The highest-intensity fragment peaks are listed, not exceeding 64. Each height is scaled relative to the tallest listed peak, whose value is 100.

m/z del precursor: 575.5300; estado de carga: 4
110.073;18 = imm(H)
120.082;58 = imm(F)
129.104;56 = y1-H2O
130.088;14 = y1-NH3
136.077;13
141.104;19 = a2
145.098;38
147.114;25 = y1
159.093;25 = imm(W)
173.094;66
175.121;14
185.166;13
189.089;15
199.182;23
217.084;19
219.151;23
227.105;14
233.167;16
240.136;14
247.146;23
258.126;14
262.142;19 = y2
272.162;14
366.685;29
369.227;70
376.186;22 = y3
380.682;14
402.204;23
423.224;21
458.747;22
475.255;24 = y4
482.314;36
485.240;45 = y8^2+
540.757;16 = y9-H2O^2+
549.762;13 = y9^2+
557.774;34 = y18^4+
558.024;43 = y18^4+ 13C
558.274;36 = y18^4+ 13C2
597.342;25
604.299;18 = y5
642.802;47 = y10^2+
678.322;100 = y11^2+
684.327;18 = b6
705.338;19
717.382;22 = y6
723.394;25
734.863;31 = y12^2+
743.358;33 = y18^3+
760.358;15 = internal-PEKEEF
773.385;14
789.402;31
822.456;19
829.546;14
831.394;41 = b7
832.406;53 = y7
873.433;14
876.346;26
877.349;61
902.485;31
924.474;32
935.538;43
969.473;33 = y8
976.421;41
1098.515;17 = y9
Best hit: APEKEEFLAWQ(deam)HDLEVNDK, 0.99
Calculated mass: 2298.0804 Da
Precursor error: +4.5 ppm
Bond coverage: 14 of 18
Protein: 5'-AMP-activated protein kinase subunit beta-1 (PRKAB1, Q9Y478)
Position in protein: 54-72
Protein's organism: Homo sapiens
Stretches of unproven order: P2-E6

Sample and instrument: organism=Homo sapiens. Digestion protease: trypsin. The fragments were produced by HCD.